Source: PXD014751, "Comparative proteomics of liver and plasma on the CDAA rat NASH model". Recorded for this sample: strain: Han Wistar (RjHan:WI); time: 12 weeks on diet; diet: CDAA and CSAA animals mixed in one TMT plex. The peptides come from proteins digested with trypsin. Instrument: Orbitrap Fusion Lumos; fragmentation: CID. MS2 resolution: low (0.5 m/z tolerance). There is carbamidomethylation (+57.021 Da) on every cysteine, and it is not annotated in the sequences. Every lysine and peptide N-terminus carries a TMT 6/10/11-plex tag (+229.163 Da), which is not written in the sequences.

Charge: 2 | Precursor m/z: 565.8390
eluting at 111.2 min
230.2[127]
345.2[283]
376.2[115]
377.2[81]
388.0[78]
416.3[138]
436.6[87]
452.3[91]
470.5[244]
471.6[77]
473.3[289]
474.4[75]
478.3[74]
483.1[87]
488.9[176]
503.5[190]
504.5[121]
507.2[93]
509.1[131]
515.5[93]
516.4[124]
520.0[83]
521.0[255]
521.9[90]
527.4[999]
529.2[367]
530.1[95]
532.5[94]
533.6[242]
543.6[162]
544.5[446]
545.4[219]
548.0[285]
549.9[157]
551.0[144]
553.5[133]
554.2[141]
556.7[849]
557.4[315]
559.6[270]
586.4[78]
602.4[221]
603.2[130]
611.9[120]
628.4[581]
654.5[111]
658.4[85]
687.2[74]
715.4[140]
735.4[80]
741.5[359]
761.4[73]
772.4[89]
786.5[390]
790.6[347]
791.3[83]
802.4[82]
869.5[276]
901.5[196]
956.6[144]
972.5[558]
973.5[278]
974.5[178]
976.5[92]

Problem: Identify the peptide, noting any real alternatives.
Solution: DALVLQSR (confident)

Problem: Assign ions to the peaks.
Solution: b1 at 345.2 | b2 at 416.3 | b3 at 529.2 | b3 isotope at 530.1 | parent-18^2 at 556.7 | y5 at 602.4 | b4 at 628.4 | y6 at 715.4 | b5 at 741.5 | y7 at 786.5 | b6 at 869.5 | b7 at 956.6

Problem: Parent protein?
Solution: Probable cytosolic iron-sulfur protein assembly protein CIAO1 (Ciao1, Q5M7T1), residues 3 to 10; the same sequence is also encoded elsewhere (other genes: 1).

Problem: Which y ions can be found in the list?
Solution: y5, y6 and y7.

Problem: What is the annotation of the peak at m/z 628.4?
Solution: m/z: 628.4 | Ion: b4 | Description: the first 4 residues (DALV), charge 1+

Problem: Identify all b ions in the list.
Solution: b1, b2, b3, b4, b5, b6 and b7.